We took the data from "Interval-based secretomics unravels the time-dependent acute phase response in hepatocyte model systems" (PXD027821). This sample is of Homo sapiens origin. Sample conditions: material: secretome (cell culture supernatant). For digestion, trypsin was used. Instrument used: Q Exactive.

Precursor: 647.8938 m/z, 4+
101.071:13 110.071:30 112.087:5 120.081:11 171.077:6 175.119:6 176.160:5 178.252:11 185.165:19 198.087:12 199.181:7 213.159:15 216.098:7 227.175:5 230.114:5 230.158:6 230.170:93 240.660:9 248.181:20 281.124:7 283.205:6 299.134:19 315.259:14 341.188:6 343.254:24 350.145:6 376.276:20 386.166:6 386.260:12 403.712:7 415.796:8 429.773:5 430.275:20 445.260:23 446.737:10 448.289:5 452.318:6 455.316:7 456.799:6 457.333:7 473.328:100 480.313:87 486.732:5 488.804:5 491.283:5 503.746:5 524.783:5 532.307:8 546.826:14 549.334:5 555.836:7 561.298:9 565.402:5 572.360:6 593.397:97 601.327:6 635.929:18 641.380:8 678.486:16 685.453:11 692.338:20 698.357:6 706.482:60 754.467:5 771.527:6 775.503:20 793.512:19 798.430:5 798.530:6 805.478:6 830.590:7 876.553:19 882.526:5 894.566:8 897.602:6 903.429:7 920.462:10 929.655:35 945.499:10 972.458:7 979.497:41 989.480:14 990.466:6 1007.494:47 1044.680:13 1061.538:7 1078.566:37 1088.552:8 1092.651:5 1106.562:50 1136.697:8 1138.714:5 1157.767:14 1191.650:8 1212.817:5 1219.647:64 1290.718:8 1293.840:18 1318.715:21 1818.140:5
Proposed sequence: [+229.1629]-RYC[+57.0215]PNSVLVIIDVK[+229.1629]PK[+229.1629] (near certain)
Formula: C110[13C]12H205N26[15N]3O29S | Calculated monoisotopic mass: 2587.5492 Da | Error: -1.2 ppm | Explained intensity: 45% | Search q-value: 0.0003 | Organism: Homo sapiens | Observed mass: 2587.546 Da | Order not fixed by the main ion series: R1-Y2, C3-P4
Annotated peaks: {"112.09": "immonium R-NH3", "230.17": "tag ion", "281.12": "PNS-H2O internal", "299.13": "PNS internal", "376.28": "y1+", "403.71": "b4++", "415.80": "y3++", "455.32": "y2-H2O+", "473.33": "y2+", "532.31": "b2-NH3+", "549.33": "b2+", "572.36": "DVK[+229.1629] internal", "601.33": "b8-H2O++", "635.93": "y7++", "692.34": "b3-NH3+", "830.59": "y3+", "903.43": "b5-NH3+", "920.46": "b5+", "929.66": "y4+", "979.50": "a6+", "989.48": "b6-H2O+", "990.47": "b6-NH3+", "1007.49": "b6+", "1044.68": "y5+", "1078.57": "a7+", "1088.55": "b7-H2O+", "1106.56": "b7+", "1157.77": "y6+", "1191.65": "a8+", "1219.65": "b8+", "1290.72": "a9+", "1318.72": "b9+"}